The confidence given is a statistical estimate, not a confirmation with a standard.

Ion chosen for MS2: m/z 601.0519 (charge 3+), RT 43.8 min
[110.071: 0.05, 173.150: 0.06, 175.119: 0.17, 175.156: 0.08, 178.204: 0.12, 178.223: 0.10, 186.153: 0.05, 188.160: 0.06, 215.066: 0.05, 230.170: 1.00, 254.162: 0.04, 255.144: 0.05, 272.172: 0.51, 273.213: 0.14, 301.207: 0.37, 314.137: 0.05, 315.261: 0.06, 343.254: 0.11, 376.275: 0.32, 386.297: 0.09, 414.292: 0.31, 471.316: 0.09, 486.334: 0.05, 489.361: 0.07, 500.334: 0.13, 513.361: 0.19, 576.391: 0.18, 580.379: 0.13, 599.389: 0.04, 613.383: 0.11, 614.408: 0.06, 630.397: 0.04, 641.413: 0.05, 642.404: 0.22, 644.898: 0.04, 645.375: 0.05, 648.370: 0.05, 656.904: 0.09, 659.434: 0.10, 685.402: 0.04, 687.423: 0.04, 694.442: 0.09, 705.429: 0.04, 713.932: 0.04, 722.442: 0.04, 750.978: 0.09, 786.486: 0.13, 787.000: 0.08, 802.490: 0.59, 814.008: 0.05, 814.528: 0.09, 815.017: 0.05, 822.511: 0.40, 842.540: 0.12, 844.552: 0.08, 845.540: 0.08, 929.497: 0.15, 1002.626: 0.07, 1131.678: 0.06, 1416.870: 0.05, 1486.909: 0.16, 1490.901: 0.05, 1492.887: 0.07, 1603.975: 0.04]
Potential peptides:
1. [+229.1629]-AIVEK[+229.1629]PESIK[+229.1629] (99%)
Modified residues: a TMT 6/10/11-plex tag on the N-terminus, a TMT 6/10/11-plex tag on K5 and a TMT 6/10/11-plex tag on K10; Monoisotopic mass: 1800.1329 Da; Bond coverage: 9 of 9; From protein: Titin (Ttn, A2ASS6); Precursor neutral mass: 1800.134 Da; Cleavage: one end was not made by the enzyme; Stretches of unproven order: none
Assignments: 230.170 whole tag | 273.213 a_1 | 301.207 b_1 | 314.137 internal PES | 376.275 y_1 | 386.297 a_2 | 414.292 b_2 | 489.361 y_2 | 500.334 b_5^2 | 513.361 b_3 | 576.391 y_3 | 580.379 y_6^2 | 613.383 b_7^2 | 614.408 a_4 | 642.404 b_4 | 644.898 y_7^2 | 656.904 b_8^2 | 687.423 y_4-H2O | 705.429 y_4 | 750.978 y_9^2 | 802.490 y_5

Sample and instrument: The sample was prepared from Mus musculus. Recorded for this sample: run type: fraction series; material: tibialis anterior muscle. Digestion: trypsin. MS2 spectra: HCD, acquired on LTQ Orbitrap Elite.